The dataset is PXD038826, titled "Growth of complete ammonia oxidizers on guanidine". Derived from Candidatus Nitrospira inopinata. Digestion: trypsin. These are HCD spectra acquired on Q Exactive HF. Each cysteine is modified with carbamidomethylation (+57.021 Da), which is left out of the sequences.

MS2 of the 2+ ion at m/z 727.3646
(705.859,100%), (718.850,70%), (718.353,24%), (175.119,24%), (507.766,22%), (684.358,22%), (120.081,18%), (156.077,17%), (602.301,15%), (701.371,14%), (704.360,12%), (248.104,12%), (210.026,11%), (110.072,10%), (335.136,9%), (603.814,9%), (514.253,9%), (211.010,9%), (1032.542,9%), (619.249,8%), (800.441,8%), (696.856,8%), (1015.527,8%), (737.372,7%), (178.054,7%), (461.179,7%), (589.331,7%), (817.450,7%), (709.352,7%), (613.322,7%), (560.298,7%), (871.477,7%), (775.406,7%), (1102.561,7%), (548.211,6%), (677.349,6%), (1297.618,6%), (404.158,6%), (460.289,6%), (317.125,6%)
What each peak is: 120.081 (immonium F); 175.119 (y1); 248.104 (b2); 317.125 (b3-H2O); 335.136 (b3); 404.158 (b4-H2O); 461.179 (b5-H2O); 548.211 (b6-H2O); 560.298 (y12++); 602.301 (y6-NH3); 603.814 (y13++); 619.249 (b7-H2O); 677.349 (y14++); 701.371 (y7-NH3); 718.353 (precursor-H2O++); 718.850 (precursor-NH3++); 800.441 (y8-NH3); 871.477 (y9-NH3); 1015.527 (y11-NH3); 1102.561 (y12-NH3)
ID: [Carbamyl]-GFSSGSAVVSGGSRR (40%)